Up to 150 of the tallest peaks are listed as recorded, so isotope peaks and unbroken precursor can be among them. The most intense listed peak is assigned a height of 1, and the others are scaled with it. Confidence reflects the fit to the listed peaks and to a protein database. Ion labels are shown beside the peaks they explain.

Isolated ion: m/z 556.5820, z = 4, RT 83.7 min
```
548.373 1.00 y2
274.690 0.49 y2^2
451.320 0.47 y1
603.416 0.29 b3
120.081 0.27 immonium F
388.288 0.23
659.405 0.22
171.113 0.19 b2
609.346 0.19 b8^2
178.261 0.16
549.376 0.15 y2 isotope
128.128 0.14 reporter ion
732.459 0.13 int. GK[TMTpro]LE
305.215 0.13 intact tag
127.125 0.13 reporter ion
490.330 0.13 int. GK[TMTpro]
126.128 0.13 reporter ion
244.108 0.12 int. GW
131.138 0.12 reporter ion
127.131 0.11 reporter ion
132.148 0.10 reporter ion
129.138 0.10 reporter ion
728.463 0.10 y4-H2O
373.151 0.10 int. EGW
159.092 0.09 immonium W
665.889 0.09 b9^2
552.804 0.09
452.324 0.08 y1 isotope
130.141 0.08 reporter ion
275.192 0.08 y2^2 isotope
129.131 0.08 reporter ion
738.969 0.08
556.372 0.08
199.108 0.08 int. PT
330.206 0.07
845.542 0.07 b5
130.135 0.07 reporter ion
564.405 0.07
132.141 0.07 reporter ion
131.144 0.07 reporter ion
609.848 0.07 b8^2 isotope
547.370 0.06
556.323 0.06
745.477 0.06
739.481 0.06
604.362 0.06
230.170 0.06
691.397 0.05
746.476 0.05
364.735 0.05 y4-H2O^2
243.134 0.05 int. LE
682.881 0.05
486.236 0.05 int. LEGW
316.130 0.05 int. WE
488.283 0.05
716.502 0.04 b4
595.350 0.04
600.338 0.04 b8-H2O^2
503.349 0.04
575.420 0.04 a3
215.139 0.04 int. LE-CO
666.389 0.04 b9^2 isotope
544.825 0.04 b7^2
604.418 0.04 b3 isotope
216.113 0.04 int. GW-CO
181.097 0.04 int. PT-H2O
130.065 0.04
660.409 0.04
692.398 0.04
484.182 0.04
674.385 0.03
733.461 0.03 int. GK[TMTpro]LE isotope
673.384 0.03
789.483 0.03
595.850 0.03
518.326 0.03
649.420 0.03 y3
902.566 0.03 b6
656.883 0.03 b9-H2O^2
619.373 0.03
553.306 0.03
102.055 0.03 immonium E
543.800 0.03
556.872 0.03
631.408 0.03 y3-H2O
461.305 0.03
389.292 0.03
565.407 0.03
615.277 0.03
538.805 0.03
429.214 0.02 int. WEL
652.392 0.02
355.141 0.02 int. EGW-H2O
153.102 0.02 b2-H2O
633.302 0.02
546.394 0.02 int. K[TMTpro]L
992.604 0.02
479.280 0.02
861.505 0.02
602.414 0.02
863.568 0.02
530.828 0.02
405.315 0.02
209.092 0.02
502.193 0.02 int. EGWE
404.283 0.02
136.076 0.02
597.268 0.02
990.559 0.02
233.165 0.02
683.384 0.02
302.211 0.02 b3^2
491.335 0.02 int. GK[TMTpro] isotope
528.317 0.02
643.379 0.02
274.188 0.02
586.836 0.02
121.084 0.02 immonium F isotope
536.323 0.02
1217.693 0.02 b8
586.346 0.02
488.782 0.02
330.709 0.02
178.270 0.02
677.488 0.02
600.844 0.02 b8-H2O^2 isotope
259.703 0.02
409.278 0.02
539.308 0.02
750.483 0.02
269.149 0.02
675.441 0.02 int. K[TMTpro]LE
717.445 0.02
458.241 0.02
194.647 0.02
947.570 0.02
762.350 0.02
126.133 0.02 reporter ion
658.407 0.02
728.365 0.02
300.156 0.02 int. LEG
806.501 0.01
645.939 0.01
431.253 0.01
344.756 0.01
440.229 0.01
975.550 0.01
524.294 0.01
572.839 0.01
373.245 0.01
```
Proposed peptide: IGK[TMTpro]LEGWELFPTPK[TMTpro] [very strong]
Monoisotopic mass: 2222.2960 Da
Intensity explained: 68%
Bond coverage: 11 of 13
Protein: NADH dehydrogenase [ubiquinone] 1 alpha subcomplex subunit 11 (Ndufa11, Q9D8B4)
Measured neutral mass: 2222.299 Da
Residues whose order the peaks leave open: I1-G2, F10-P11

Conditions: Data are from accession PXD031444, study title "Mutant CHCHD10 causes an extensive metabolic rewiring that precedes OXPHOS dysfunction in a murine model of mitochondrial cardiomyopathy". Origin (species): Mus musculus. Recorded for this sample: material: heart. The digest was prepared with trypsin. Instrument: Orbitrap Fusion Lumos, HCD.